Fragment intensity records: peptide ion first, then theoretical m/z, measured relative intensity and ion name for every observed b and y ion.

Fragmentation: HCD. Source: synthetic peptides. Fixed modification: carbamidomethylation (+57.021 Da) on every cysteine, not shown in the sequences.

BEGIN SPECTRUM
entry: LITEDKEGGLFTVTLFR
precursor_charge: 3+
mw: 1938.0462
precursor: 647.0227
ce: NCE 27
mz RA annotation
175.119 20 y1
227.175 240 b2
318.197 10 y5 2+
322.187 50 y2
328.223 30 b3
368.721 20 y6 2+
435.271 60 y3
442.255 30 y7 2+
528.782 10 b10 2+
536.319 330 y4
602.316 10 b11 2+
635.388 210 y5
652.840 20 b12 2+
684.388 50 y12 2+
736.435 270 y6
741.901 90 y13 2+
806.422 70 y14 2+
856.946 999 y15 2+
883.504 130 y7
913.488 60 y16 2+
943.473 50 b9
996.588 10 y8
1053.609 20 y9
1056.557 90 b10
1110.631 60 y10
1203.626 20 b11
1239.673 40 y11
END SPECTRUM

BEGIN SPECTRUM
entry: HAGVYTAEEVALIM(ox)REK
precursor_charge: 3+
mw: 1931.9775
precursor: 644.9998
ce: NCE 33
mz RA annotation
147.113 310 y1
209.103 649 b2
266.125 50 b3
346.692 70 y5 2+
350.674 60 b7 2+
365.193 220 b4
403.234 180 y6 2+
415.196 90 b8 2+
432.257 260 y3
438.752 60 y7 2+
479.717 240 b9 2+
488.286 60 y8 2+
528.257 220 b5
529.251 90 b10 2+
552.808 70 y9 2+
564.770 60 b11 2+
579.292 270 y4
629.304 190 b6
652.848 60 y11 2+
692.376 490 y5
700.341 490 b7
784.903 60 y13 2+
805.460 539 y6
829.384 759 b8
862.948 250 y15 2+
876.497 779 y7
898.467 170 y16 2+
958.427 999 b9
975.566 200 y8
1104.608 60 y9
1128.532 220 b11
END SPECTRUM

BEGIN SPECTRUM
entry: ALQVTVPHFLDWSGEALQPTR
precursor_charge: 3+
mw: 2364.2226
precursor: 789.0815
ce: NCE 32
mz RA annotation
175.119 120 y1
185.128 480 b2
276.167 30 y2
313.187 679 b3
373.219 659 y3
412.255 80 b4
501.278 320 y4
513.303 50 b5
614.362 280 y5
685.399 350 y6
814.442 110 y7
828.910 230 y14 2+
871.463 529 y8
877.436 999 y15 2+
926.971 90 y16 2+
958.495 450 y9
977.495 170 y17 2+
1027.029 230 y18 2+
1091.058 70 y19 2+
1144.575 300 y10
1221.663 60 b11
1259.601 290 y11
1372.686 270 y12
1519.754 260 y13
1656.813 30 y14
1753.866 130 y15
END SPECTRUM

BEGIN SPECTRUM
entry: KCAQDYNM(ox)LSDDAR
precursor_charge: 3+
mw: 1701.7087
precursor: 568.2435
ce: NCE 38
mz RA annotation
175.119 140 y1
246.156 999 y2
289.133 60 b2
302.131 20 b5 2+
361.183 210 y3
440.685 20 b7 2+
476.210 130 y4
488.229 40 b4
514.202 50 b8 2+
563.242 779 y5
603.255 300 b5
676.326 360 y6
766.319 110 b6
823.361 30 y7
880.362 140 b7
937.404 10 y8
1027.397 20 b8
END SPECTRUM

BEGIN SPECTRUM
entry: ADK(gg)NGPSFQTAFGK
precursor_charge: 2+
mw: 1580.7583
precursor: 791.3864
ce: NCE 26
mz RA annotation
147.113 90 y1
204.134 450 y2
351.203 370 y3
422.240 220 y4
429.209 430 b3
523.287 240 y5
543.252 260 b4
600.274 150 b5
651.346 170 y6
698.354 500 y12 2+
755.868 140 y13 2+
798.414 130 y7
885.446 60 y8
931.427 60 b8
982.499 599 y9
1039.521 999 y10
1059.485 90 b9
1153.564 639 y11
1160.533 60 b10
1231.570 110 b11
1378.639 180 b12
1435.660 40 b13
END SPECTRUM

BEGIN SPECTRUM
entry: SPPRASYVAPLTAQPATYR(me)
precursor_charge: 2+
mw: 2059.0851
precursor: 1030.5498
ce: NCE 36
mz RA annotation
185.092 140 b2
189.135 649 y1
438.246 210 b4
621.336 320 y5
858.447 180 b8
929.484 889 b9
938.507 340 y17 2+
987.034 390 y18 2+
1131.616 999 y10
1139.621 130 b11
1202.653 649 y11
1301.721 170 y12
1311.706 410 b13
1439.764 669 b14
1551.817 280 y14
END SPECTRUM

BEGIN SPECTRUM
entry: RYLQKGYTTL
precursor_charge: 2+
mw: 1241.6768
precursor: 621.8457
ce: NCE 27
mz RA annotation
132.102 71 y1
233.150 642 y2
320.172 86 b2
334.197 285 y3
373.719 71 b6 2+
433.256 342 b3
455.251 285 b7 2+
497.261 442 y4
505.775 671 b8 2+
554.282 100 y5
556.298 899 b9 2+
561.314 999 b4
682.377 257 y6
689.409 885 b5
746.431 300 b6
810.436 57 y7
909.494 856 b7
1010.542 400 b8
1086.583 71 y9
END SPECTRUM

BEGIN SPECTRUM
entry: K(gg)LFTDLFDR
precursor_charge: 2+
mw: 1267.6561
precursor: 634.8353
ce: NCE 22
mz RA annotation
175.119 70 y1
290.146 50 y2
356.229 400 b2
437.214 70 y3
503.298 200 b3
550.298 100 y4
604.345 50 b4
665.325 100 y5
719.372 90 b5
766.373 270 y6
832.456 60 b6
913.441 999 y7
979.525 50 b7
1026.526 80 y8
1094.552 60 b8
END SPECTRUM

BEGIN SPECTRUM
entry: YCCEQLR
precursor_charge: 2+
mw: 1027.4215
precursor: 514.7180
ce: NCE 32
mz RA annotation
175.119 100 y1
288.203 70 y2
324.101 130 b2
353.171 20 y5 2+
416.262 110 y3
433.186 220 y6 2+
484.132 10 b3
545.304 220 y4
705.335 999 y5
865.365 490 y6
END SPECTRUM